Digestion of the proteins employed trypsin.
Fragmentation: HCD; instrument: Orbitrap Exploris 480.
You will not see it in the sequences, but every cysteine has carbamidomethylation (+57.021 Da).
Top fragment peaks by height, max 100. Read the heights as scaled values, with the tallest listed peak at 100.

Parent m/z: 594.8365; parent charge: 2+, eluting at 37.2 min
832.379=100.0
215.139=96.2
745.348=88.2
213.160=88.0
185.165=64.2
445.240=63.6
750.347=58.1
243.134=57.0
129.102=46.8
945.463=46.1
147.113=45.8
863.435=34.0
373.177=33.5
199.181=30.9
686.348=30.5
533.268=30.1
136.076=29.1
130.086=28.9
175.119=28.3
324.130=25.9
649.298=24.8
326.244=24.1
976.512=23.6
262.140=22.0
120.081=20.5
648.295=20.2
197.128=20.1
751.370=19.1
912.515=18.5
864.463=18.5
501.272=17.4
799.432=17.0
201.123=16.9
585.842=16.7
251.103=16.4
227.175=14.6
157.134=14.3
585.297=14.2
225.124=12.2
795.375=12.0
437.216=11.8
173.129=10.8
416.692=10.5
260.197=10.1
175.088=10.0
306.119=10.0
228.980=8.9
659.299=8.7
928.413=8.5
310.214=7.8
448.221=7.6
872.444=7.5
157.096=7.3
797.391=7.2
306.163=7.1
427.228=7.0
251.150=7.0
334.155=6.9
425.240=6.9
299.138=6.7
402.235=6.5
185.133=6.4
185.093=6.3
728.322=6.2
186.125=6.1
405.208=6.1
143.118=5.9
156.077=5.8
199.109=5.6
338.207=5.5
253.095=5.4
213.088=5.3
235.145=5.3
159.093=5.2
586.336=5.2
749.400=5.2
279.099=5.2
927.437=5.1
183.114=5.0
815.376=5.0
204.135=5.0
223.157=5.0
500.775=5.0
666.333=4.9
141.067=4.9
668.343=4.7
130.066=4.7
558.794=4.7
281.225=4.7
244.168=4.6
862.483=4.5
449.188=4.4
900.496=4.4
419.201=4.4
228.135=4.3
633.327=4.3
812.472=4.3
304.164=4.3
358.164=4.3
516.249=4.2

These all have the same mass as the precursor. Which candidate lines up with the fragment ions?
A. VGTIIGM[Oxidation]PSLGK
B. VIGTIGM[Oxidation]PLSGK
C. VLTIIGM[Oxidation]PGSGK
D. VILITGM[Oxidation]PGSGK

D fits best. Matched b and y ions stand at 4 for A, 4 for B, 6 for C and 9 for D.

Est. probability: 0.99
Assigned peaks:
129.102,y1-H2O
130.086,y1-NH3
147.113,y1
185.165,a2
186.125,y2-H2O
204.135,y2
213.160,b2
299.138,internal PGSG
326.244,b3
427.228,y5-H2O
445.240,y5
585.297,y7-CH4SO
649.298,y7
686.348,y8-CH4SO
750.347,y8
799.432,y9-CH4SO
863.435,y9
912.515,y10-CH4SO
976.512,y10